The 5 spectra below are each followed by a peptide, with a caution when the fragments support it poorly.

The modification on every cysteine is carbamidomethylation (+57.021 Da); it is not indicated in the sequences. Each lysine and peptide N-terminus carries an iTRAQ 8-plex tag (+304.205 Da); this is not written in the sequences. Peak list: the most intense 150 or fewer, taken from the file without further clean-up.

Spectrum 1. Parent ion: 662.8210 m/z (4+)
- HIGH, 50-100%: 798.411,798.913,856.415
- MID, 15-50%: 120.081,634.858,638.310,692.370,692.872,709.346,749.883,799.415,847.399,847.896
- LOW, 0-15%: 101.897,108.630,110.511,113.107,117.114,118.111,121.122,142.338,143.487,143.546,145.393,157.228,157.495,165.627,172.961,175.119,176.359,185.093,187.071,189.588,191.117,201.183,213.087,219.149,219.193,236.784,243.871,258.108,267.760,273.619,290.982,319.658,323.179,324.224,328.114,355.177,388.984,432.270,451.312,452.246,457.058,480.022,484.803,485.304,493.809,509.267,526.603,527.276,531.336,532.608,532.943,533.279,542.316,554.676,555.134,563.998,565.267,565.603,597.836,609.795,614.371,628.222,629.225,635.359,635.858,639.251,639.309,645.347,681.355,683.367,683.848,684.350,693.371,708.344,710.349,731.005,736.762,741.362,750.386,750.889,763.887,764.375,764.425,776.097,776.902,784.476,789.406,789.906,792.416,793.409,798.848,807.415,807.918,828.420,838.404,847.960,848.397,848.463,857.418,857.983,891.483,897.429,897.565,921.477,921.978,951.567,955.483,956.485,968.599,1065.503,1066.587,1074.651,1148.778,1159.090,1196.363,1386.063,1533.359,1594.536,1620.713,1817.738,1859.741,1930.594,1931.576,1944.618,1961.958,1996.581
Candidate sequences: no peptide assigned

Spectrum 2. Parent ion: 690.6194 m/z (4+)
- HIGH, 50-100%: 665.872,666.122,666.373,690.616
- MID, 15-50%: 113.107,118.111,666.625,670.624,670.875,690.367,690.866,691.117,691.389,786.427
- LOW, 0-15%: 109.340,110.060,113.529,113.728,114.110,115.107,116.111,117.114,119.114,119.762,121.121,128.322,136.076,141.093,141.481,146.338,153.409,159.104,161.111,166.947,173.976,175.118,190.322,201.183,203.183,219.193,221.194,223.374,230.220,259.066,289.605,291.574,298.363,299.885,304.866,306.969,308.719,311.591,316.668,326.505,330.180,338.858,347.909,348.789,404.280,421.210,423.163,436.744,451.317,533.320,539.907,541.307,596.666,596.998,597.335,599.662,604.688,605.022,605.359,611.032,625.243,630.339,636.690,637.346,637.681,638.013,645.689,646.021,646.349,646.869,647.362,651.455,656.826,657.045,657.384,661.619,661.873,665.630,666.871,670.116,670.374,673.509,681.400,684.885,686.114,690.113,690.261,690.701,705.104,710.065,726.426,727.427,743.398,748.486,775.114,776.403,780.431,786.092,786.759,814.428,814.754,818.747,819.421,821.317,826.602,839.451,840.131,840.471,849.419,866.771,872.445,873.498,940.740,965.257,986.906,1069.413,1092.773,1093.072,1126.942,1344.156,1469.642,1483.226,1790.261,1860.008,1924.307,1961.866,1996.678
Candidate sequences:
1. VENSDSKPRPS(ph)FPLNLGGR picked at isotope +1 | fairly high, 90%
2. VENSDS(ph)KPRPSFPLNLGGR picked at isotope +1 | very low, 5%
The peaks do not settle the modification site.
Mods: phosphorylation on S11 | Chemical formula: C103[13C]14H193N34[15N]2O38P | Intensity explained: 52%
Assigned peaks, taking the likeliest candidate: 113.107 tag reporter; 114.110 tag reporter; 115.107 tag reporter; 116.111 tag reporter; 117.114 tag reporter; 118.111 tag reporter; 119.114 tag reporter; 121.121 tag reporter; 175.118 y(1); 404.280 b(1); 533.320 b(2); 541.307 b(9)+++; 630.339 b(3)-NH3; 637.346 y(14)+++; 637.681 y(14)+++ 13C; 638.013 y(14)+++ 13C2; 646.869 y(12)-H3PO4++; 647.362 b(3); 665.872 p-H3PO4++++; 666.122 p-H3PO4++++ 13C; 666.373 p-H3PO4++++ 13C2; 666.625 p-H3PO4++++ 13C3; 684.885 b(7)++; 686.114 p-NH3++++; 690.367 p++++; 690.616 p++++ 13C; 690.866 p++++ 13C2; 691.117 p++++ 13C3; 726.426 y(7); 727.427 y(7) 13C; 849.419 b(5); 873.498 y(8)

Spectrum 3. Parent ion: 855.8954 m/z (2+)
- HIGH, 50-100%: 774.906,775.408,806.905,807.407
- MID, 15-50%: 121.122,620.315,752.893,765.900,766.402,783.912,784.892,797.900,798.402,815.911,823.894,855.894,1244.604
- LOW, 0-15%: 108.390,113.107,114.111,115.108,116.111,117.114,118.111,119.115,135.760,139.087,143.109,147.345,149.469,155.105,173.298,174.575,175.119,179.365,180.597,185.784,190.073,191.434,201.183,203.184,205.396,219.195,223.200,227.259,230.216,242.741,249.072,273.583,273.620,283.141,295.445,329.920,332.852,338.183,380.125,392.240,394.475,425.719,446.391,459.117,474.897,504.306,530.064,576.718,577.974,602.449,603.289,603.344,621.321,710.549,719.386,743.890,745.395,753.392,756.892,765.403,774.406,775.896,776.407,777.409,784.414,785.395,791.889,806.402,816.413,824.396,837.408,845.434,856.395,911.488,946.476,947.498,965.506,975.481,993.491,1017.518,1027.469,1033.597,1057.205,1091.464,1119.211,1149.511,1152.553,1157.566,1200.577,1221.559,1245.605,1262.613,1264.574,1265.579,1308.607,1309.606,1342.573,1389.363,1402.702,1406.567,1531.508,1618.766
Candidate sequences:
1. SGM(ox)ATS(ph)GVPANYR | fairly high, 85%
2. SGM(ox)AT(ph)SGVPANYR | very low, 15%
The peaks do not settle the modification site.
Mods: oxidation on M3 and phosphorylation on S6 | Chemical formula: C61[13C]7H112N20[15N]O26PS | Intensity explained: 37%
Assigned peaks, taking the likeliest candidate: 113.107 tag reporter; 114.111 tag reporter; 115.108 tag reporter; 116.111 tag reporter; 117.114 tag reporter; 118.111 tag reporter; 119.115 tag reporter; 121.122 tag reporter; 175.119 y(1); 283.141 int(PAN); 338.183 y(2); 603.289 y(5)-NH3; 603.344 b(4)-CH4SO; 620.315 y(5); 621.321 y(5) 13C; 719.386 y(6); 806.905 p-H3PO4++; 807.407 p-H3PO4++ 13C; 823.894 p-CH4SO++; 824.396 p-CH4SO++ 13C; 837.408 b(6)-H3PO4; 845.434 y(8)-H3PO4; 855.894 p++; 856.395 p++ 13C; 946.476 y(9)-H3PO4; 993.491 b(8)-H3PO4; 1017.518 y(10)-H3PO4; 1027.469 b(8)-CH4SO; 1221.559 y(12)-H3PO4; 1309.606 b(11)-CH4SO

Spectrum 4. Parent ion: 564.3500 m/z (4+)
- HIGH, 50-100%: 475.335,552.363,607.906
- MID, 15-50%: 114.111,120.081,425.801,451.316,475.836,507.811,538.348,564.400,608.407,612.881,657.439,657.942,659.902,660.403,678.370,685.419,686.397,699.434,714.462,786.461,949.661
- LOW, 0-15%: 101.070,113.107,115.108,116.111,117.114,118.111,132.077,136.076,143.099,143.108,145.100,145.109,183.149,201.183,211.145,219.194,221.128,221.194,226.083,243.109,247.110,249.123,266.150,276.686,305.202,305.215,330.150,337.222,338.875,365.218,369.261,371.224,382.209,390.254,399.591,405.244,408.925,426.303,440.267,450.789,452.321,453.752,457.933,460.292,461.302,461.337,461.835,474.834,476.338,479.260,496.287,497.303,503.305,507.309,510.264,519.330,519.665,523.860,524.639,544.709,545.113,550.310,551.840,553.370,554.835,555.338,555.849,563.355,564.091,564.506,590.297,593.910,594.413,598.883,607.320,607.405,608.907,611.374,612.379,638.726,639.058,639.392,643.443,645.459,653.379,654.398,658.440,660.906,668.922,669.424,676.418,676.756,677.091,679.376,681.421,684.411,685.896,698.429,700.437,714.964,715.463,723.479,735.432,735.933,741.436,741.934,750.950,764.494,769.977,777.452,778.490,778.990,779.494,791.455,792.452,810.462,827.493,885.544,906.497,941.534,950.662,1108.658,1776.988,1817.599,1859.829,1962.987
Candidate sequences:
1. LKVPPAVNQFTK | high, 99%
Mods: only the fixed ones | Chemical formula: C84[13C]21H176N25[15N]3O25 | Intensity explained: 48%
Assigned peaks: 101.070 imm Q; 113.107 tag reporter; 114.111 tag reporter; 115.108 tag reporter; 116.111 tag reporter; 117.114 tag reporter; 118.111 tag reporter; 266.150 int(PPA); 276.686 y(2)++; 305.215 cleaved tag; 365.218 int(VPPA); 382.209 int(PAVN); 405.244 y(4)-H2O++; 425.801 b(2)++; 426.303 b(2)++ 13C; 451.316 y(1); 452.321 y(1) 13C; 475.335 b(3)++; 475.836 b(3)++ 13C; 476.338 b(3)++ 13C2; 479.260 int(PPAVN); 510.264 int(PAVNQ); 523.860 b(4)++; 552.363 y(2); 553.370 y(2) 13C; 607.320 int(PPAVNQ); 607.906 b(6)++; 608.407 b(6)++ 13C; 608.907 b(6)++ 13C2; 653.379 y(9)++; 657.439 b(7)++; 657.942 b(7)++ 13C; 658.440 b(7)++ 13C2; 681.421 y(3)-H2O; 699.434 y(3); 700.437 y(3) 13C; 714.462 b(8)++; 714.964 b(8)++ 13C; 715.463 b(8)++ 13C2; 769.977 b(9)-NH3++; 778.490 b(9)++; 778.990 b(9)++ 13C; 779.494 b(9)++ 13C2; 810.462 y(4)-NH3; 827.493 y(4); 941.534 y(5); 949.661 b(3); 950.662 b(3) 13C

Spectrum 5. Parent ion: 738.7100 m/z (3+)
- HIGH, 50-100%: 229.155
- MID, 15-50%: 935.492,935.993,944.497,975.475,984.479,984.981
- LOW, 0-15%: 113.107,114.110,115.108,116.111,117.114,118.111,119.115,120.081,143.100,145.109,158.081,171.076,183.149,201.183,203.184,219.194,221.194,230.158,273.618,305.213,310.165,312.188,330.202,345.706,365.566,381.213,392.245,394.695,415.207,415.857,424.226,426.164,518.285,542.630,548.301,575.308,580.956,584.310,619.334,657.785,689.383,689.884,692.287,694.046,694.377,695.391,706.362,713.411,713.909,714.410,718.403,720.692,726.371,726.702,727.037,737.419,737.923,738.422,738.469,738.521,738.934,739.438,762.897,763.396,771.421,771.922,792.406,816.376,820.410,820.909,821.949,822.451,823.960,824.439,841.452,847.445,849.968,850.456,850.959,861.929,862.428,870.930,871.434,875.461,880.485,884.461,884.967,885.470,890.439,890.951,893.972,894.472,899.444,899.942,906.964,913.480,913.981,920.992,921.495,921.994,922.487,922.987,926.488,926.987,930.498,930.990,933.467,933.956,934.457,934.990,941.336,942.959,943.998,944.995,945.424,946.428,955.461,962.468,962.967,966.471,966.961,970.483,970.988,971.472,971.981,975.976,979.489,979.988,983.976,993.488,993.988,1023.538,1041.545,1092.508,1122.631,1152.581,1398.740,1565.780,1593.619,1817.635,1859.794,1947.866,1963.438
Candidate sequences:
1. SGS(ph)TVEFKDTGSTPI | medium, 75%
2. SGST(ph)VEFKDTGSTPI | very low, 20%
The peaks do not settle the modification site.
Assigned peaks, taking the likeliest candidate: 113.107 tag reporter; 114.110 tag reporter; 115.108 tag reporter; 116.111 tag reporter; 117.114 tag reporter; 118.111 tag reporter; 119.115 tag reporter; 229.155 y(2); 230.158 y(2) 13C; 305.213 cleaved tag; 312.188 y(3)-H2O; 330.202 y(3); 392.245 b(1); 518.285 b(3)-H3PO4; 575.308 y(6); 619.334 b(4)-H3PO4; 713.909 b(8)-H3PO4++; 714.410 b(8)-H3PO4++ 13C; 718.403 b(5)-H3PO4; 762.897 b(8)++; 763.396 b(8)++ 13C; 771.421 b(9)-H3PO4++; 771.922 b(9)-H3PO4++ 13C; 816.376 b(5); 820.410 b(9)++; 820.909 b(9)++ 13C; 821.949 b(10)-H3PO4++; 822.451 b(10)-H3PO4++ 13C; 824.439 int(EFKD); 847.445 b(6)-H3PO4; 850.456 b(11)-H3PO4++; 850.959 b(11)-H3PO4++ 13C; 861.929 b(10)-H2O++; 862.428 b(10)-H2O++ 13C; 870.930 b(10)++; 871.434 b(10)++ 13C; 890.439 b(11)-H2O++; 890.951 b(11)-H2O++ 13C; 893.972 b(12)-H3PO4++; 894.472 b(12)-H3PO4++ 13C; 899.444 b(11)++; 899.942 b(11)++ 13C; 933.956 b(12)-H2O++; 934.457 b(12)-H2O++ 13C; 942.959 b(12)++; 944.497 b(13)-H3PO4++; 944.995 b(13)-H3PO4++ 13C; 945.424 b(6); 946.428 b(6) 13C; 984.479 b(13)-H2O++; 984.981 b(13)-H2O++ 13C; 993.488 b(13)++; 993.988 b(13)++ 13C; 1092.508 b(7); 1122.631 y(8); 1398.740 y(10)

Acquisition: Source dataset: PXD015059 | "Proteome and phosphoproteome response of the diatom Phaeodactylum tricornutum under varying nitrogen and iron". The sample was obtained from Phaeodactylum tricornutum. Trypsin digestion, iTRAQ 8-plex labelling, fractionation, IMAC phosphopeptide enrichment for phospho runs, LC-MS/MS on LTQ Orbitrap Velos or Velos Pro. Note that the instrument was LTQ Orbitrap Velos.